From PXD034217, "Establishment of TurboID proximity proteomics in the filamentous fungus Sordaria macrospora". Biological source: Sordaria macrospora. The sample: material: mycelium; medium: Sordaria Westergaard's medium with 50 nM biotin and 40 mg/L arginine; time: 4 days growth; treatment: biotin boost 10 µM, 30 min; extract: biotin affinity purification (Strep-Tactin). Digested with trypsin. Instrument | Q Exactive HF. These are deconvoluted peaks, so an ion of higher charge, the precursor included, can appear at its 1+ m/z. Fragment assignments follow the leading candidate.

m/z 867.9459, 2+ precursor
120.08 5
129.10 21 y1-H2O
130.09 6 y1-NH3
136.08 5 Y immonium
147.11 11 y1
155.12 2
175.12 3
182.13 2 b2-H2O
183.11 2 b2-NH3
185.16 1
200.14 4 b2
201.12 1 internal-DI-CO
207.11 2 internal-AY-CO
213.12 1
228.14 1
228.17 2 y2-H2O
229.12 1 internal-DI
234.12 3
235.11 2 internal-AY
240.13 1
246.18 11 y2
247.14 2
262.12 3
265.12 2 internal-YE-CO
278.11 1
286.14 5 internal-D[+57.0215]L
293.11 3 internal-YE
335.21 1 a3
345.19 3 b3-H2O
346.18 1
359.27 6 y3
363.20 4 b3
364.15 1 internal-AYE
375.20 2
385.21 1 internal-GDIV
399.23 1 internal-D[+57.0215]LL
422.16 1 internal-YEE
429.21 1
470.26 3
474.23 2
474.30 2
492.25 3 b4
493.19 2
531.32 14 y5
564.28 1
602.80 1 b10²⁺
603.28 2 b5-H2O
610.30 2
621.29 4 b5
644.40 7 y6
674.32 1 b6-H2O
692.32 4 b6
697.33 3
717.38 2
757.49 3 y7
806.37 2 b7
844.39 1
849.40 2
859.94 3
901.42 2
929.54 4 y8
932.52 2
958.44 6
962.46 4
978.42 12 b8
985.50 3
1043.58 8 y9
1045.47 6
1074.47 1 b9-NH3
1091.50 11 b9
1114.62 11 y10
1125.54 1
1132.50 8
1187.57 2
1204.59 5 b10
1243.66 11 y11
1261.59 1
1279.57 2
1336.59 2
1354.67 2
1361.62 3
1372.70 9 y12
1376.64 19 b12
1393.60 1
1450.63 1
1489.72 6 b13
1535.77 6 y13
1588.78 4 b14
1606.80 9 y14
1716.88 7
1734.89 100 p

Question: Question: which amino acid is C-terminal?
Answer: Lysine [K].

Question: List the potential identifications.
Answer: KAYEEAND[+57.0215]LLGDIVK (prob. 90%)

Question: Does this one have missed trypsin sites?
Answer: The chain stayed uncut after K1, which makes 1.